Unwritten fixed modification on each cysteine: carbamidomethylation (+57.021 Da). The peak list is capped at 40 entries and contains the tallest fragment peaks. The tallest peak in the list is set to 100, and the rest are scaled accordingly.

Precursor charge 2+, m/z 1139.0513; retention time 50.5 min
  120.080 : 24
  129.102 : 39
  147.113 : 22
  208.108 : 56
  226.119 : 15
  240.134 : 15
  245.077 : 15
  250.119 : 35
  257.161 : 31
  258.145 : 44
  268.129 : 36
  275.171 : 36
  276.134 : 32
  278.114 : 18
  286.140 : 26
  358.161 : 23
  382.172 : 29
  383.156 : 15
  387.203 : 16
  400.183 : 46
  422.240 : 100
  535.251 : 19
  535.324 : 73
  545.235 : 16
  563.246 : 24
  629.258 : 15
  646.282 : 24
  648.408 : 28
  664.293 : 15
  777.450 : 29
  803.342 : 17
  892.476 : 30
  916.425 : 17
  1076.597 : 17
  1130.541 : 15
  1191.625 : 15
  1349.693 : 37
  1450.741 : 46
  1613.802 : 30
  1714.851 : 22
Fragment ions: y1 at 147.113; y2 at 275.171; y3 at 422.240; y4 at 535.324; y5 at 648.408; y6 at 777.450; y7 at 892.476; y9 at 1076.597; y10 at 1191.625; y12 at 1349.693; y13 at 1450.741; y14 at 1613.802; y15 at 1714.851; b2 at 286.140; b3 at 400.183; b4 at 563.246; b5 at 664.293; y1-H2O at 129.102; y2-H2O at 257.161; b2-H2O at 268.129; b3-H2O at 382.172; b3-NH3 at 383.156; b4-H2O at 545.235; b5-H2O at 646.282; a2 at 258.145; a4 at 535.251; prec-NH3++ at 1130.541; internal DE at 245.077; internal NY-CO at 250.119; internal FQ at 276.134; internal NY at 278.114; internal IDE at 358.161; Imm-F at 120.080
Putative peptide: [Acetyl]-DKNYTYTGTDAIDEIIFQK, probable, 85%
PTMs: acetylation on the N-terminus
Elemental formula: C102H153N23O36
Theoretical neutral mass: 2276.0849 Da
Precursor error: +1.4 ppm
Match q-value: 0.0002
Order not fixed by the main ion series: D1-K2, G8-T9, A11-I12

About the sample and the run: Sample source (organism): Prevotella intermedia ATCC 25611 = DSM 20706. Experimental condition: strain: ATCC 25611; medium: brain-heart infusion and tryptic soy broth with hemin, vitamin K and cysteine; time: 24 h growth. Peptides were generated by digestion with trypsin. For these measurements the instrument was Orbitrap Fusion Lumos.